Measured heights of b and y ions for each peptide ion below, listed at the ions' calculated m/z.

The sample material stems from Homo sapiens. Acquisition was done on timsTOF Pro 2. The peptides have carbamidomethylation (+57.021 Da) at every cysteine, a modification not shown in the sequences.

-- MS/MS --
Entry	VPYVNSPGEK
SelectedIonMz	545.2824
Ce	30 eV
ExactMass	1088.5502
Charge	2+
mass/charge | rel. int. (%) | Annotation
---: | ---: | ---:
360.192 | 71 | b(3)
430.230 | 71 | y(4)
573.303 | 52 | b(5)
631.305 | 37 | y(6)
660.335 | 77 | b(6)
730.373 | 53 | y(7)
814.409 | 61 | b(8)
893.436 | 83 | y(8)
943.452 | 61 | b(9)
990.489 | 100 | y(9)

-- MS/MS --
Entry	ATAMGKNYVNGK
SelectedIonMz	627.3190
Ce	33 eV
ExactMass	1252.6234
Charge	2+
mass/charge | rel. int. (%) | Annotation
---: | ---: | ---:
318.177 | 45 | y(3)
375.170 | 14 | b(4)
417.246 | 38 | y(4)
432.191 | 35 | b(5)
560.286 | 49 | b(6)
580.309 | 31 | y(5)
674.329 | 40 | b(7)
694.352 | 23 | y(6)
837.392 | 7 | b(8)
879.468 | 28 | y(8)
936.461 | 100 | b(9)
1010.509 | 49 | y(9)
1050.504 | 14 | b(10)
1081.546 | 32 | y(10)

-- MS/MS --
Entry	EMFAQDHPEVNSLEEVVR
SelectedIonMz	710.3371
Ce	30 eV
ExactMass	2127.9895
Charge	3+
mass/charge | rel. int. (%) | Annotation
---: | ---: | ---:
261.090 | 29 | b(2)
274.187 | 25 | y(2)
316.174 | 38 | y(5)²⁺
372.716 | 32 | y(6)²⁺
373.256 | 34 | y(3)
408.159 | 10 | b(3)
430.174 | 43 | b(7)²⁺
473.254 | 42 | y(8)²⁺
479.196 | 14 | b(4)
502.298 | 53 | y(4)
522.788 | 30 | y(9)²⁺
631.341 | 69 | y(5)
635.836 | 47 | y(11)²⁺
649.777 | 31 | b(11)²⁺
693.293 | 54 | b(12)²⁺
704.365 | 26 | y(12)²⁺
722.281 | 28 | b(6)
744.425 | 79 | y(6)
749.835 | 43 | b(13)²⁺
761.878 | 29 | y(13)²⁺
825.908 | 72 | y(14)²⁺
831.457 | 53 | y(7)
859.340 | 12 | b(7)
861.426 | 41 | y(15)²⁺
934.961 | 100 | y(16)²⁺
945.500 | 32 | y(8)
1000.481 | 10 | y(17)²⁺
1044.568 | 12 | y(9)
1085.436 | 26 | b(9)
1173.611 | 14 | y(10)
1270.664 | 18 | y(11)
1385.579 | 5 | b(12)

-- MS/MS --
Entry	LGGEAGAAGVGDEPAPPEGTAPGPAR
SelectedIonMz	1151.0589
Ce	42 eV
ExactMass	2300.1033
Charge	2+
mass/charge | rel. int. (%) | Annotation
---: | ---: | ---:
497.283 | 61 | y(5)
556.273 | 37 | b(7)
627.310 | 100 | b(8)
726.389 | 36 | y(8)
783.400 | 50 | b(10)
1049.537 | 13 | y(11)
1084.491 | 68 | b(13)

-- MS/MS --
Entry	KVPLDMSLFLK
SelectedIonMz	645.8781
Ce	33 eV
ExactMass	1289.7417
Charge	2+
mass/charge | rel. int. (%) | Annotation
---: | ---: | ---:
228.171 | 43 | b(2)
407.265 | 23 | y(3)
438.307 | 16 | b(4)
520.349 | 16 | y(4)
553.334 | 24 | b(5)
607.381 | 21 | y(5)
738.422 | 33 | y(6)
771.407 | 16 | b(7)
853.449 | 100 | y(7)
884.491 | 22 | b(8)
966.533 | 68 | y(8)
1031.559 | 18 | b(9)
1063.586 | 73 | y(9)
1144.643 | 11 | b(10)
1162.654 | 5 | y(10)

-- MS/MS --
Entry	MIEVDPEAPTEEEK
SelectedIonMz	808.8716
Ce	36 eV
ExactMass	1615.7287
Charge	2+
mass/charge | rel. int. (%) | Annotation
---: | ---: | ---:
245.132 | 15 | b(2)
276.155 | 39 | y(2)
374.174 | 100 | b(3)
405.198 | 45 | y(3)
473.243 | 48 | b(4)
534.241 | 29 | y(4)
588.270 | 47 | b(5)
635.288 | 14 | y(5)
685.323 | 33 | b(6)
732.341 | 75 | y(6)
803.378 | 69 | y(7)
814.365 | 24 | b(7)
885.402 | 29 | b(8)
932.421 | 7 | y(8)
1029.474 | 75 | y(9)
1144.500 | 50 | y(10)
1243.569 | 17 | y(11)
1372.611 | 22 | y(12)

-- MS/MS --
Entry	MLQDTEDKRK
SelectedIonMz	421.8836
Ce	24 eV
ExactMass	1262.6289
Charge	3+
mass/charge | rel. int. (%) | Annotation
---: | ---: | ---:
431.309 | 73 | y(3)
446.230 | 13 | y(7)²⁺
510.259 | 61 | y(8)²⁺
546.336 | 44 | y(4)
566.801 | 100 | y(9)²⁺
675.378 | 52 | y(5)
776.426 | 98 | y(6)
891.453 | 33 | y(7)

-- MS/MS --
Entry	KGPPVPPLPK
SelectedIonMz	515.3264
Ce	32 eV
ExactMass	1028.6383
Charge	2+
mass/charge | rel. int. (%) | Annotation
---: | ---: | ---:
244.166 | 44 | y(2)
283.176 | 13 | b(3)
357.250 | 7 | y(3)
380.229 | 20 | b(4)
454.302 | 18 | y(4)
479.298 | 47 | b(5)
551.355 | 100 | y(5)
576.350 | 39 | b(6)
650.424 | 3 | y(6)
673.403 | 11 | b(7)
747.476 | 25 | y(7)
786.487 | 47 | b(8)
844.529 | 35 | y(8)
901.551 | 68 | y(9)

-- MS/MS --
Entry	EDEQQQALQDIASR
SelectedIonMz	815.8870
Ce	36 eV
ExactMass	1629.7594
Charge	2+
mass/charge | rel. int. (%) | Annotation
---: | ---: | ---:
262.151 | 31 | y(2)
333.188 | 46 | y(3)
446.272 | 46 | y(4)
502.178 | 8 | b(4)
561.299 | 43 | y(5)
630.237 | 48 | b(5)
689.358 | 100 | y(6)
758.295 | 58 | b(6)
802.442 | 56 | y(7)
829.332 | 32 | b(7)
873.479 | 21 | y(8)
942.416 | 14 | b(8)
1001.537 | 50 | y(9)
1070.475 | 10 | b(9)
1129.596 | 36 | y(10)
1185.502 | 24 | b(10)
1257.655 | 10 | y(11)
1298.586 | 20 | b(11)
1369.623 | 6 | b(12)